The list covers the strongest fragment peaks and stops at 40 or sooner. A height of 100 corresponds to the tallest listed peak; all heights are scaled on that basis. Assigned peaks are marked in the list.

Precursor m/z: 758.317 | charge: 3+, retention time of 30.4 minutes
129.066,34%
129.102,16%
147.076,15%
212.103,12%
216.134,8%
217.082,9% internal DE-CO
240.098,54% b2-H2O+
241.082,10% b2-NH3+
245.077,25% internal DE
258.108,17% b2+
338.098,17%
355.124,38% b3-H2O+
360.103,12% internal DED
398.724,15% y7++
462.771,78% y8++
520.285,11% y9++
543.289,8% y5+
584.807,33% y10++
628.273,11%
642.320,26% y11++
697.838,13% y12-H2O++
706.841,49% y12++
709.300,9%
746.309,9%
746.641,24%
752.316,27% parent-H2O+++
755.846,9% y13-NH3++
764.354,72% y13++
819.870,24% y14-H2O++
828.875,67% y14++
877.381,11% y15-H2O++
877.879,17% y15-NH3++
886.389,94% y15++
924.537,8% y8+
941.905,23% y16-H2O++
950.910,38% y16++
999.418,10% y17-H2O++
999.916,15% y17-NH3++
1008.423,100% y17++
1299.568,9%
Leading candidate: EQDEDEDEDEDKPRPSRPS
P(correct): 99%
Could also be: n/a
Calculated mass: 2271.9364 Da | Observed mass: 2271.929 Da | Residues the ladder does not order: E1-Q2, P13-R14, P15-S19

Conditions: Experimental condition: organism: Glycine max; material: soybean protein isolate; extract: alkaline extraction, acid precipitation, soluble at pH 7.2, ultrafiltration 3 kDa. Proteolysis: trypsin. Measured on Orbitrap Exploris 480 (HCD).